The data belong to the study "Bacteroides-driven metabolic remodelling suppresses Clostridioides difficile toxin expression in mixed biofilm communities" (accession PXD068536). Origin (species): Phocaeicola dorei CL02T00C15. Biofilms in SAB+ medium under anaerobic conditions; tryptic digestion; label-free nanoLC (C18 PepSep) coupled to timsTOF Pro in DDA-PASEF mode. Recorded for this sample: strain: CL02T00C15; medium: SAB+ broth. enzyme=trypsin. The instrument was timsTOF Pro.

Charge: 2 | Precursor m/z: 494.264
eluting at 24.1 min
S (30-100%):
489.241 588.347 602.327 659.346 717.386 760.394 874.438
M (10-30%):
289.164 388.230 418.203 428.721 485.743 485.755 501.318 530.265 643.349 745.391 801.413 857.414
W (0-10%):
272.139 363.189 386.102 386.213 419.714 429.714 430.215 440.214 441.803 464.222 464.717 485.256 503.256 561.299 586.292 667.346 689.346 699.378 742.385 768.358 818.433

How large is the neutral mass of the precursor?
In daltons, 986.513, from (m/z − 1.00728) × 2.

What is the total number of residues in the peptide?
Length: 9 residues.

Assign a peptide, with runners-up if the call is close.
LNTGLAENR, probability 99%

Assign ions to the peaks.
272.139 (y_2-NH3); 289.164 (y_2); 418.203 (y_3); 428.721 (y_8-H2O(2+)); 485.256 (p-H2O(2+)); 485.755 (p-NH3(2+)); 489.241 (y_4); 602.327 (y_5); 659.346 (y_6); 742.385 (y_7-H2O); 760.394 (y_7); 857.414 (y_8-NH3); 874.438 (y_8)

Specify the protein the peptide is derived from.
Tetratricopeptide repeat protein (FSA04_16465, A0A5C6KZZ4), residues 233 to 241 (other genes whose proteins hold it: 2).

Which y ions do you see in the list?
y2, y3, y4, y5, y6, y7 and y8.